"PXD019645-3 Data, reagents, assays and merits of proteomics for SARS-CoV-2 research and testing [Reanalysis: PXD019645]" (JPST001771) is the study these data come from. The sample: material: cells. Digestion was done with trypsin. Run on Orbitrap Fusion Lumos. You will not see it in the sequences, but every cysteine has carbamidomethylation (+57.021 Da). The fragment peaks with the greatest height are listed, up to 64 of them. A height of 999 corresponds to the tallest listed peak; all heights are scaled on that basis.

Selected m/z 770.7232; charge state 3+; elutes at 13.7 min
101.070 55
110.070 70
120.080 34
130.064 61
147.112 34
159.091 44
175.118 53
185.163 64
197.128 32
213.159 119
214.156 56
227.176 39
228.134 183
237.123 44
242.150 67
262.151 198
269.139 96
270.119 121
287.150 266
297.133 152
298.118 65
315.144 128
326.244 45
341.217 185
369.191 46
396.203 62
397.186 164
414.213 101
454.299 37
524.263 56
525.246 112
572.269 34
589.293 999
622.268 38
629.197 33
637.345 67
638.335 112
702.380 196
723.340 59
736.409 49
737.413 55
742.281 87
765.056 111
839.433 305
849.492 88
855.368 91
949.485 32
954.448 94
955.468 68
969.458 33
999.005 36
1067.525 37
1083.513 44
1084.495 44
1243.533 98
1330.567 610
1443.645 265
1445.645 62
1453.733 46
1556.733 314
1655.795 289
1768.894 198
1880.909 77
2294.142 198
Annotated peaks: {"a1+": 101.070, "H immonium": 110.070, "W immonium": 159.091, "y1+": 175.118, "int(LV-CO)": 185.163, "int(LV)": 213.159, "int(QL-CO)": 214.156, "int(IL)": 227.176, "int(VQ)": 228.134, "int(QL)": 242.150, "y2+": 262.151, "a2+": 287.150, "b2-H2O+": 297.133, "b2-NH3+": 298.118, "b2+": 315.144, "int(LVI)": 326.244, "int(VQL)": 341.217, "b3-H2O+": 396.203, "b3-NH3+": 397.186, "b3+": 414.213, "int(QLVI)": 454.299, "b4-H2O+": 524.263, "b4-NH3+": 525.246, "y5-NH3+": 572.269, "y5+": 589.293, "y10++": 622.268, "b5-H2O+": 637.345, "b5-NH3+": 638.335, "y6+": 702.380, "b6-H2O+": 736.409, "precursor-NH3+++": 765.056, "y7+": 839.433, "b7-H2O+": 849.492, "y8+": 954.448, "y9+": 1083.513, "y10+": 1243.533, "y11+": 1330.567, "y12+": 1443.645, "b12-H2O+": 1453.733, "y13+": 1556.733, "y14+": 1655.795, "y15+": 1768.894}
Leading candidate: QWVQLVILSCEDHLPTESR (confidence 0.99)
Modified residues: only the fixed ones
Calculated mass: 2309.1474 Da
Mass error: +0.2 ppm
Bond coverage: 15 of 18
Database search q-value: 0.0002
Observed mass: 2309.148 Da
Residues whose order the peaks leave open: Q1-W2, P15-E17